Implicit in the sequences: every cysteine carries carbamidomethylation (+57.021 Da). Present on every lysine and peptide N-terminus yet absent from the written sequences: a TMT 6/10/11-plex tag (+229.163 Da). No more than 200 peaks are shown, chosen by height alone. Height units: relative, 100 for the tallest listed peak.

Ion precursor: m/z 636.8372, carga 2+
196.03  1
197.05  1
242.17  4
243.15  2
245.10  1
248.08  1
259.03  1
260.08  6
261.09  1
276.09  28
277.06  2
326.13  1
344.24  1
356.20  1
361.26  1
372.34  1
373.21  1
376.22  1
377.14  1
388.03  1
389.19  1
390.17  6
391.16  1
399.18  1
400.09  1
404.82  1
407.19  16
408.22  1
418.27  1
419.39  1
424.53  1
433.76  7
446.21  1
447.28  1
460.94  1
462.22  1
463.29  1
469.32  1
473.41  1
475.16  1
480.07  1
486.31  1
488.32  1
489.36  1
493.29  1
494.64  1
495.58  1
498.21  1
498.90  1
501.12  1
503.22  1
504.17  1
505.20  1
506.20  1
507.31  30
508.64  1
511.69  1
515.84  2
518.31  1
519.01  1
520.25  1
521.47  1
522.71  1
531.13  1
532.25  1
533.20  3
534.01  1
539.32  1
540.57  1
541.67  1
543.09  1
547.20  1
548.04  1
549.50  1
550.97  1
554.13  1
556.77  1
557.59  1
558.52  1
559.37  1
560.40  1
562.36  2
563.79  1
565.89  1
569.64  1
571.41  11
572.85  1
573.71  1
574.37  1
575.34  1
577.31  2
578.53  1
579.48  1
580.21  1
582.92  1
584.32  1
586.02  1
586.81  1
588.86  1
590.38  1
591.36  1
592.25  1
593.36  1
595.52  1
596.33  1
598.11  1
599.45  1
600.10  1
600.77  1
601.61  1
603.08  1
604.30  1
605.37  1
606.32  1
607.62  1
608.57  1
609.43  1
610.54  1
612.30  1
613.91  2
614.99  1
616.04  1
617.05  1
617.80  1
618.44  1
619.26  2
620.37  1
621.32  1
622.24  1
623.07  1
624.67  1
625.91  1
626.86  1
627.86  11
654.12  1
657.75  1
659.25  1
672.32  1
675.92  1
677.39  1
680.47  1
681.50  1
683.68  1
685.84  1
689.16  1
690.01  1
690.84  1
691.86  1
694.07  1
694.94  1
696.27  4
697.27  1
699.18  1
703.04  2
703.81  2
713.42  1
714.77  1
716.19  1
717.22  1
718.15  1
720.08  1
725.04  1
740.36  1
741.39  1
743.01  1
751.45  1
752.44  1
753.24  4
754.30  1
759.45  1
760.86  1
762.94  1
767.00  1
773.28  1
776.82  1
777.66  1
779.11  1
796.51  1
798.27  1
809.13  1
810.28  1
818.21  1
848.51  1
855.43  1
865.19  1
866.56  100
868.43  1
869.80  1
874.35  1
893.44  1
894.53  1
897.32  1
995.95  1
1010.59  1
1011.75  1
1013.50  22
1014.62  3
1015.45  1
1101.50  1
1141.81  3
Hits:
#1 STDYGIFQI [99%]
Calculated monoisotopic mass: 1271.6601 Da
Error: -0.2 ppm
Share of listed intensity explained: 52%
Bond coverage: 5 of 8
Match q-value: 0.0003
From protein: Lysozyme C (LYZ, P61626)
Position in protein: 69-77
Precursor neutral mass: 1271.660 Da
Specificity: one end was not made by the enzyme
Residues the ladder does not order: S1-D3, Q8-I9
Assignments:
242.17	y2-H2O
260.08	y2
407.19	y3
408.22	y3 iso1
533.20	b3
534.01	b3 iso1
577.31	y5
627.86	prec-H2O^2
696.27	b4
697.27	b4 iso1
753.24	b5
754.30	b5 iso1
866.56	b6
1013.50	b7
1014.62	b7 iso1

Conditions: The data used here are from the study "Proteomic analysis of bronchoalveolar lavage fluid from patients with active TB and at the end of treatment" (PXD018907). Biological source: Homo sapiens. Sample details: material: bronchoalveolar lavage fluid supernatant; mixed groups: active TB pretreatment and end of treatment in one TMT set; extract: albumin and IgG depleted, C18 StageTip fractionated peptides; fraction: fraction 5. Proteins were proteolysed with trypsin. Spectra were acquired by CID fragmentation; the instrument was Orbitrap Fusion Lumos. Expect fragment mass errors of up to 0.5 m/z.